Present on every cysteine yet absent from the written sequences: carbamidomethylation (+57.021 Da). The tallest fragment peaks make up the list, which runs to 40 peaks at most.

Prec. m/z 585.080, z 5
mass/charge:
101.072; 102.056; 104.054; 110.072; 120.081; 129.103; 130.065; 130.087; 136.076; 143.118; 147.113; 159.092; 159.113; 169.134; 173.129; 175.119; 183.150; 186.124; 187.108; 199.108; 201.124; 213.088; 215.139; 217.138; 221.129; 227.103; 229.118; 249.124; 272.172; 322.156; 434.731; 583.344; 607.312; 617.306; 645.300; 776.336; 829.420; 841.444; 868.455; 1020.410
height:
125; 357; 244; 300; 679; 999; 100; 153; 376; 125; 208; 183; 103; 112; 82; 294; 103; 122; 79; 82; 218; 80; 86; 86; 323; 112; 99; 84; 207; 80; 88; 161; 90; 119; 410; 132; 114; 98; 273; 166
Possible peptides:
* [Gln->pyro-Glu]-QFRTEMEDLMSSKDDVGKSVHELEK, probability 90%
Mods: cyclisation to pyroglutamate on the N-terminus | Formula: C123H197N33O45S2 | Calculated monoisotopic mass: 2920.3583 Da | Bonds covered: 6 of 24 | From protein: Myosin-9 (MYH9, P35579) | Protein positions: 1501-1525 | Protein's organism: Homo sapiens
Ions assigned: y1 (147.11) | y7 (841.44) | y15++ (829.42) | b5 (645.30) | b6 (776.34) | b8 (1020.41) | y1-H2O (129.10) | y1-NH3 (130.09) | a5 (617.31) | Q immonium (101.07) | E immonium (102.06) | M immonium (104.05) | H immonium (110.07) | F immonium (120.08)

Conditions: Organism(s): Homo sapiens. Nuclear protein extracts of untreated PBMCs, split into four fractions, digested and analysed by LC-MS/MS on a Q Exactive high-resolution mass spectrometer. Sample details: material: peripheral blood mononuclear cells; treatment: untreated control; extract: nuclear proteins; method: Q Exactive LC-MS/MS. Proteolysis: trypsin. Fragmentation was done with HCD.